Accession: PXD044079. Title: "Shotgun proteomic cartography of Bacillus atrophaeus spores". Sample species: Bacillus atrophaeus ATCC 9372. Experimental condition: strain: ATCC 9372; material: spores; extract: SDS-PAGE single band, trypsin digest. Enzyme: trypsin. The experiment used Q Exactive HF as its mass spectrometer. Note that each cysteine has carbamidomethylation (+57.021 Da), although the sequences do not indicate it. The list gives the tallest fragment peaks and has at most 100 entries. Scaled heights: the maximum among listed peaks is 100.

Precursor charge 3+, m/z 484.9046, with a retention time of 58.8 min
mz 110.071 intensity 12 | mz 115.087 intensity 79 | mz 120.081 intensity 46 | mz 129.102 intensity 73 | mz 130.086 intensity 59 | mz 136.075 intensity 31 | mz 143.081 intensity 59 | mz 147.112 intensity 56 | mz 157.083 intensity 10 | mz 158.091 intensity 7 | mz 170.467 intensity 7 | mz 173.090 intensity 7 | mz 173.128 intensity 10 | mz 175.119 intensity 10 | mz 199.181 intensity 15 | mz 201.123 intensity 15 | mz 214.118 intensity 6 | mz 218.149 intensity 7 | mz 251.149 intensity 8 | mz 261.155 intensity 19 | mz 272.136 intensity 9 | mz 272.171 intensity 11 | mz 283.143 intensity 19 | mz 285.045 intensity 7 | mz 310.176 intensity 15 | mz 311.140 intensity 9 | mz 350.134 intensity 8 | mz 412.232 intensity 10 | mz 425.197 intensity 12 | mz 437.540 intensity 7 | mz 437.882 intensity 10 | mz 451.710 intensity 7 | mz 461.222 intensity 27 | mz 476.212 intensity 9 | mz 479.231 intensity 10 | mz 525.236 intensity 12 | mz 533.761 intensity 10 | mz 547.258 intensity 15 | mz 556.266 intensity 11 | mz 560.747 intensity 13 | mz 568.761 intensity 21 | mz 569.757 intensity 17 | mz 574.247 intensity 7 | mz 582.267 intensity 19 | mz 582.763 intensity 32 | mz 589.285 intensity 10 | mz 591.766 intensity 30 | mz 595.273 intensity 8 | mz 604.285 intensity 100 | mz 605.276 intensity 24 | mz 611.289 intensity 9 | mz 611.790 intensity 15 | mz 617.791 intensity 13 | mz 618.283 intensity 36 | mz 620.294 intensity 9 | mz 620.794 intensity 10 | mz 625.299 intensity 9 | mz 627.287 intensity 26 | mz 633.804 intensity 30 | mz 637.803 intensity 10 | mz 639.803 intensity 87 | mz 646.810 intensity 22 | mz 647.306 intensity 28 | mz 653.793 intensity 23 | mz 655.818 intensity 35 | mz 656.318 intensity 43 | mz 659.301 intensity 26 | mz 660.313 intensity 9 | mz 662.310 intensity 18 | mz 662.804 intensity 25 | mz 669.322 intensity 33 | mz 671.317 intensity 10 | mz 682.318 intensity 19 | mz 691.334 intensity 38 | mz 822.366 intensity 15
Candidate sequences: unidentified
Observed mass: 1451.692 Da